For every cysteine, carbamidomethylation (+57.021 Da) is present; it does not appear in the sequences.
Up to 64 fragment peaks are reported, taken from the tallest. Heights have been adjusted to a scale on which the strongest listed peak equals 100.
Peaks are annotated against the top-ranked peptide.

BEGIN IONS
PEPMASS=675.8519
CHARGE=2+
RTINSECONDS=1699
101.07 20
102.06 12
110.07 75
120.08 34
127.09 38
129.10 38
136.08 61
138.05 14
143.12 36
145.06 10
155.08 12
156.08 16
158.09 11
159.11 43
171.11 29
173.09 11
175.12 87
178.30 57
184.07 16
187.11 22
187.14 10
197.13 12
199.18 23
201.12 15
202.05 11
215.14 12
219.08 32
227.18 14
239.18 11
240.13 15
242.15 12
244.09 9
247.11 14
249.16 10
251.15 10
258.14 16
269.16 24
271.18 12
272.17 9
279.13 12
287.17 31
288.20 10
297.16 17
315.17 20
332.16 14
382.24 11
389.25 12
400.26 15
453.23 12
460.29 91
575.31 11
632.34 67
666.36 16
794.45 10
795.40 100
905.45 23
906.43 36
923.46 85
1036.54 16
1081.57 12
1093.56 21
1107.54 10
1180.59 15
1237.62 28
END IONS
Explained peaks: imm(Q) at 101.07, imm(Y) at 136.08, a2 at 143.12, int GS at 145.06, int AT-18 at 155.08, y1-17 at 158.09, b2 at 171.11, int AT at 173.09, y1 at 175.12, int TL-28 at 187.14, int TL-18 at 197.13, int TL at 215.14, b3-18 at 240.13, int IQ at 242.15, int GDA at 244.09, b3 at 258.14, y2-17 at 271.18, a4 at 287.17, y2 at 288.20, b4-18 at 297.16, b4 at 315.17, y3 at 389.25, y8-18^2+ at 453.23, y4 at 460.29, y5 at 575.31, y6 at 632.34, y7 at 795.40, y8-18 at 905.45, y8-17 at 906.43, y8 at 923.46, y9 at 1036.54, y10 at 1093.56, y11 at 1180.59, y12 at 1237.62
Best candidate: IGSGIQYGDATLR
Reliability: firm
Other possibilities: n/a
PTMs: none
Molecular formula: C58H95N17O20
Error: -3.5 ppm
Bond coverage: 12 of 12
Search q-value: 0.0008
Protein match: small monomeric GTPase (O3P69_015374, A0AAW0T496)
Protein positions: 183-195
Taxon: Scylla paramamosain
Observed mass: 1349.689 Da
Stretches of unproven order: none

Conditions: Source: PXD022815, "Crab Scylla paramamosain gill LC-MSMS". In terms of species, the sample is from Scylla paramamosain. Gill proteins extracted with 8 M urea and sonication, cleaned up, separated by SDS-PAGE in five fractions, in-gel trypsin digestion, fractions pooled; C18 nanoLC with 194 min gradient on Orbitrap Fusion Lumos, DDA HCD; MaxQuant LFQ. The protease used was trypsin. Measured on Orbitrap Fusion Lumos (HCD).